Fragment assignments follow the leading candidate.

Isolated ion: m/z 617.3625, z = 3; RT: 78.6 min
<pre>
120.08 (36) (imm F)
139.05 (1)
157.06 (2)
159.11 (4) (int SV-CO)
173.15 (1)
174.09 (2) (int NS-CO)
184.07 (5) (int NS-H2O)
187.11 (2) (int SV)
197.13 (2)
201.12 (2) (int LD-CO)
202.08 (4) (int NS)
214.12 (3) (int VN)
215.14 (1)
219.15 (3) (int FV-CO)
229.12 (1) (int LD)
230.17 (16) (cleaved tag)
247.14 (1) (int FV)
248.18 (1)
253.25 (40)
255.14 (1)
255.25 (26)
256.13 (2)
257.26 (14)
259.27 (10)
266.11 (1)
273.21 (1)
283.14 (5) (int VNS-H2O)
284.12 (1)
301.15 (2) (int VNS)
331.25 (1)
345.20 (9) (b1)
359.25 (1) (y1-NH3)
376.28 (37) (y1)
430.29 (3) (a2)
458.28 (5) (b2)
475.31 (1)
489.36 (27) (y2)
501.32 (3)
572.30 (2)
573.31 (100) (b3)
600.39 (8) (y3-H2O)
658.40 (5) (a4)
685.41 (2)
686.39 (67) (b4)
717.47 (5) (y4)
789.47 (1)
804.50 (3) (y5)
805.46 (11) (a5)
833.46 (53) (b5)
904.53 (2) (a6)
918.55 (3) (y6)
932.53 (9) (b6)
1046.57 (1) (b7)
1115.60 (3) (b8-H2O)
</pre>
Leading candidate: (+229.16)-DLDIFVNSVEIK(+229.16)
Assignment confidence: secure
Alternatives: none close
Chemical formula: C79[13C]8H142N16[15N]2O25
Mass error: +2.9 ppm
Explained intensity: 79%
Bonds covered: 10 of 11
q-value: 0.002
Residues whose order the peaks leave open: V9-E10

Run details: Taxonomy: Lathyrus oleraceus subsp. oleraceus. Conditions of this sample: material: seed protein isolate. Peptides were generated by digestion with trypsin. The measurements were made on Q Exactive.